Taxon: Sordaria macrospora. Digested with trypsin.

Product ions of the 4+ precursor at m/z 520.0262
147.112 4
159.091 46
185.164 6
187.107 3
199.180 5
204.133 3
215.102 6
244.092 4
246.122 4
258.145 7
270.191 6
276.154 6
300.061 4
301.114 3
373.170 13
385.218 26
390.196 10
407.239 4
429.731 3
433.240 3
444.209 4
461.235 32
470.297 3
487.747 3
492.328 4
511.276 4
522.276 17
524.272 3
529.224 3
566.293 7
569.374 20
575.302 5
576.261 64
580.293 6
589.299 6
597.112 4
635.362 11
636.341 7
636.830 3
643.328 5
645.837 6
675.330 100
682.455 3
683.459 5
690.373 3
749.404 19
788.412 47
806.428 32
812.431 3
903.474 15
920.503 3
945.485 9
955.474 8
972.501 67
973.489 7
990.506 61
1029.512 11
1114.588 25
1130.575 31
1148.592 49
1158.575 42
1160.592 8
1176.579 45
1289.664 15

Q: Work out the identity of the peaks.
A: {"147.11": "y1+", "159.09": "immonium W", "187.11": "VD-CO internal", "215.10": "VD internal", "244.09": "NE internal", "258.15": "y2-H2O+", "270.19": "b2+", "276.15": "y2+", "301.11": "DAN internal", "373.17": "y3-NH3+", "385.22": "b3+", "390.20": "y3+", "444.21": "y4-NH3+", "461.24": "y4+", "522.28": "b4+", "576.26": "y5+", "635.36": "b5+", "636.83": "b11-NH3++", "675.33": "y6+", "749.40": "b6+", "788.41": "y7+", "806.43": "b7+", "903.47": "b8+", "972.50": "b9-H2O+", "973.49": "b9-NH3+", "990.51": "b9+", "1148.59": "a10+", "1158.58": "b10-H2O+", "1176.58": "b10+", "1289.66": "b11+"}

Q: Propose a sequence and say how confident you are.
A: RLN(deam)HINGPSWLIVDANEK (98%)

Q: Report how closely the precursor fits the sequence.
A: Taking 520.0261 as the calculated m/z, the error equals +0.2 ppm.

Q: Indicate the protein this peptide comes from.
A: Amine oxidase domain-containing protein (SMACR_02507, A0A8S8ZV60), residues 23 to 40.

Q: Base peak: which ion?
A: The peak at m/z 675.330 is assigned to y6+, which represents the last 6 residues (VDANEK), charge 1+.